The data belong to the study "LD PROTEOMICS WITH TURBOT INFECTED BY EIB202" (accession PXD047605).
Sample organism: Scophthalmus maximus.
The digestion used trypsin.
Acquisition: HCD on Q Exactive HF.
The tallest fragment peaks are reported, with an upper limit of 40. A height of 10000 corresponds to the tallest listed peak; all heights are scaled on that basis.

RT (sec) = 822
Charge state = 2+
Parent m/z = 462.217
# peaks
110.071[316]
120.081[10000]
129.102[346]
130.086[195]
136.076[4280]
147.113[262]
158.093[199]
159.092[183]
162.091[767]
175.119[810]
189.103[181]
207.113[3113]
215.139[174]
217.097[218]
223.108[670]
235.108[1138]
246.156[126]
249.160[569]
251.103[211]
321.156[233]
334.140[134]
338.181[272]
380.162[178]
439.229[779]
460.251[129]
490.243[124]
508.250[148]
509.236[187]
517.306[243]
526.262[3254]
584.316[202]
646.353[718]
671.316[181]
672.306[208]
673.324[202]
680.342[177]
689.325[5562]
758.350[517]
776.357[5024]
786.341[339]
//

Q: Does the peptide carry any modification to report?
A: No, there is none to report.

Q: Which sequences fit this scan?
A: FSYSTYR [99%]

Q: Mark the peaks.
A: 120.081 -> Imm-F, 136.076 -> Imm-Y, 158.093 -> y1-NH3, 175.119 -> y1, 207.113 -> a2, 217.097 -> b2-H2O, 223.108 -> int SY-CO, 235.108 -> b2, 251.103 -> int SY, 321.156 -> y2-NH3, 338.181 -> y2, 380.162 -> b3-H2O, 439.229 -> y3, 508.250 -> y4-H2O, 509.236 -> y4-NH3, 526.262 -> y4, 671.316 -> y5-H2O, 689.325 -> y5, 758.350 -> y6-H2O, 776.357 -> y6

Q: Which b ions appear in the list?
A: b2.

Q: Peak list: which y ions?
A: y1, y2, y3, y4, y5 and y6.

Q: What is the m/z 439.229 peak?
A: At m/z 439.229: y3, corresponding to the last 3 residues (TYR), charge 1+.